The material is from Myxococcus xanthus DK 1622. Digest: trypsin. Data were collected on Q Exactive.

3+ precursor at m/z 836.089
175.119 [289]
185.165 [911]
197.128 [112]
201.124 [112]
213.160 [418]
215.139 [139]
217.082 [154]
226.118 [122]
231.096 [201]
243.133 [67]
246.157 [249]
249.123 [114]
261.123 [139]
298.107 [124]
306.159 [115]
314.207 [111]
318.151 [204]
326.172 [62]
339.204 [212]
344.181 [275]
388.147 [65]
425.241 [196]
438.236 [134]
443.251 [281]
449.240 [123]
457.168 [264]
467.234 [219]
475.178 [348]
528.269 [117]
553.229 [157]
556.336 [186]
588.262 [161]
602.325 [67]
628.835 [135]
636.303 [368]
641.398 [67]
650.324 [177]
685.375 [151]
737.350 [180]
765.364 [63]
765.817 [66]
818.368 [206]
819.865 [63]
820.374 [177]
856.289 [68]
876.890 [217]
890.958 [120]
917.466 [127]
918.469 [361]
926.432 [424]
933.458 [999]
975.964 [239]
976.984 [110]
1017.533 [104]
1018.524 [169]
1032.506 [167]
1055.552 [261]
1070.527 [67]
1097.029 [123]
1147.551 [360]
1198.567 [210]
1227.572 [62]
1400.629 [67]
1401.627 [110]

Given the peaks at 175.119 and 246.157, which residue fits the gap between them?
Peak-to-peak difference 71.038; matches alanine (A), residue mass 71.037.

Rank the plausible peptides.
VITELVVNHTSDQHPWFQEAR
Chance of being right: 99%

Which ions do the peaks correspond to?
y1 = 175.119, a2 = 185.165, internal IT-H2O = 197.128, b2 = 213.160, internal IT = 215.139, internal TE = 231.096, internal EL = 243.133, y2 = 246.157, b3 = 314.207, internal ITE-H2O = 326.172, internal ITE = 344.181, b4-H2O = 425.241, b4 = 443.251, y7++ = 467.234, b5 = 556.336, y5 = 650.324, y13++ = 819.865, y14++ = 876.890, y15++ = 926.432, y7 = 933.458, y16++ = 975.964, y17++ = 1032.506, y8 = 1070.527, y18++ = 1097.029, y19++ = 1147.551, y9 = 1198.567, y11 = 1400.629, y11 iso1 = 1401.627

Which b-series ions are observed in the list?
b2, b3, b4 and b5.

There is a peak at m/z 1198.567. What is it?
At m/z 1198.567: y9, corresponding to the last 9 residues (QHPWFQEAR), charge 1+.

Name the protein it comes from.
maltose alpha-D-glucosyltransferase (treS, Q1D652), residues 97 to 117.

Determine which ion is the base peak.
Identity of m/z 933.458: y7 - the last 7 residues (PWFQEAR), charge 1+.